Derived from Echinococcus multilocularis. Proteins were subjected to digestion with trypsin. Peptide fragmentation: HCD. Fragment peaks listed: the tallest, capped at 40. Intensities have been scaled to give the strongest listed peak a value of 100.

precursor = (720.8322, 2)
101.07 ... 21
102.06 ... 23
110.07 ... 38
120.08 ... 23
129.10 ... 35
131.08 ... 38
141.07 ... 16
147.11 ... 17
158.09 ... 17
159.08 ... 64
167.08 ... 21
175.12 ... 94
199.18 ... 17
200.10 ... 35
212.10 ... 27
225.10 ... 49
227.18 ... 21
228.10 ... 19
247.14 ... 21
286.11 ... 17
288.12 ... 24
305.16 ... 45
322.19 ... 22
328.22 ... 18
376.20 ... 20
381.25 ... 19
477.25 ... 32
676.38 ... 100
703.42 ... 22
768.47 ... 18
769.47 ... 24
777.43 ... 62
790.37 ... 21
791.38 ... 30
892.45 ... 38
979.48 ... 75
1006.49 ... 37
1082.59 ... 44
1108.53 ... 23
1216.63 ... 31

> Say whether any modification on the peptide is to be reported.
No modification to report.

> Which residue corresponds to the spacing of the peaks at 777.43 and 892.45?
The spacing comes out at 115.02. That corresponds to aspartate (D), residue mass 115.03.

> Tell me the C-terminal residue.
It is arginine (R).

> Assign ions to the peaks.
ion	m/z
y1+ +R	175.12
y2+ +F	322.19
y6+	676.38
y7+ +T	777.43
y8+ +D	892.45
y9+ +S	979.48
y10+ +E	1108.53
b2+ +GT	159.08
y1-NH3+	158.09
y2-NH3+	305.16
b2-H2O+	141.07
b3-H2O+	228.10
a2+	131.08
imm. E	102.06
imm. F	120.08

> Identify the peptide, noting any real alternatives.
GTSSESDTPSAVFR (confidence 0.99)